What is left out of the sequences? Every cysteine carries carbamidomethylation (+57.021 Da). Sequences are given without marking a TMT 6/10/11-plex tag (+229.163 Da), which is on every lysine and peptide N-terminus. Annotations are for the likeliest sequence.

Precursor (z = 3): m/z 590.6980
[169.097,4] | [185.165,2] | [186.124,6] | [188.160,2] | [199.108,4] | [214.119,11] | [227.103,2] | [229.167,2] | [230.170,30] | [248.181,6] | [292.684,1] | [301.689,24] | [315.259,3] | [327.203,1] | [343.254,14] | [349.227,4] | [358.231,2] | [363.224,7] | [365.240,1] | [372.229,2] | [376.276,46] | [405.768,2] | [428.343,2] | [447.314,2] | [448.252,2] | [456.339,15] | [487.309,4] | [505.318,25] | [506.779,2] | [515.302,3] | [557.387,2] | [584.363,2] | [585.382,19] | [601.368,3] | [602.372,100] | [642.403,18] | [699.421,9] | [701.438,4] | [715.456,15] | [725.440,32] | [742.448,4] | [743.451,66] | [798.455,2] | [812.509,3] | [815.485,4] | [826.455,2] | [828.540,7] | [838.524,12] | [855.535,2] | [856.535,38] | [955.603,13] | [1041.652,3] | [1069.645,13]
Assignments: 376.276: y1 | 505.318: y2 | 602.372: y3 | 301.689: y3(2+) | 701.438: y4 | 815.485: y5 | 343.254: b1 | 456.339: b2 | 585.382: b3 | 642.403: b4 | 743.451: b5 | 856.535: b6 | 955.603: b7 | 1069.645: b8 | 487.309: y2-H2O | 584.363: y3-H2O | 292.684: y3-H2O(2+) | 798.455: y5-NH3 | 725.440: b5-H2O | 838.524: b6-H2O | 315.259: a1 | 428.343: a2 | 557.387: a3 | 715.456: a5 | 828.540: a6 | 1041.652: a8 | 186.124: internal VN-CO | 199.108: internal PE-CO | 214.119: internal VN | 227.103: internal PE | 327.203: internal IVN | 230.170: intact tag
Peptide call: LLEGTIVNVPEK (prob. 99%)
Monoisotopic mass: 1769.0704 Da
Backbone bonds with an ion: 11 of 11
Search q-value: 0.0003

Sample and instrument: The analysed material came from Homo sapiens. Experimental condition: material: lung tissue; clinical group: never-smoker lung adenocarcinoma without EGFR or ALK alteration; extract: tryptic peptides, high-pH reversed-phase fraction, global proteome; fraction: 6. Proteolytic enzyme: trypsin. Fragmentation was carried out by HCD, with Q Exactive as the instrument.